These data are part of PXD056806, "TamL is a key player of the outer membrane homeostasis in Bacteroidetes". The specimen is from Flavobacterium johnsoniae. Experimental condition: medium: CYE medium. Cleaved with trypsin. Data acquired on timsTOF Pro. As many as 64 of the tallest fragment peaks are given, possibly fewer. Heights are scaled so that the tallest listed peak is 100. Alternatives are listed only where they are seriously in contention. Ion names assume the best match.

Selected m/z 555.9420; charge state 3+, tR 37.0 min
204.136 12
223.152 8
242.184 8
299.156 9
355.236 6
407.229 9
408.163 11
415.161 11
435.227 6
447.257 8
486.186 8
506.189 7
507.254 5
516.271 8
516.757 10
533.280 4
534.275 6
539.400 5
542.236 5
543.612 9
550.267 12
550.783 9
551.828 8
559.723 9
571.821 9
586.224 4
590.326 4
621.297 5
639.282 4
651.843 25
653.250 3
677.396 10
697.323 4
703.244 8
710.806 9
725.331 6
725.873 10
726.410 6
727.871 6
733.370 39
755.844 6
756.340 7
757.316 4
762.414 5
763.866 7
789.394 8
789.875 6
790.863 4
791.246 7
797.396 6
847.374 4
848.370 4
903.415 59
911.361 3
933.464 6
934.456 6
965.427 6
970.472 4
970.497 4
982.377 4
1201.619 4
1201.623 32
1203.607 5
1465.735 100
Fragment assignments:
533.280 y4
903.415 y8
516.271 y9++
1201.623 y11
651.843 y12++
1465.735 y13
733.370 y13++
507.254 y9-H2O++
550.267 precursor-NH3+++
435.227 YTGI internal
Candidate: AEYTGIKPTGDAEWK
Conf.: 80%
Could also be: other (20%)
Precursor neutral mass: 1664.804 Da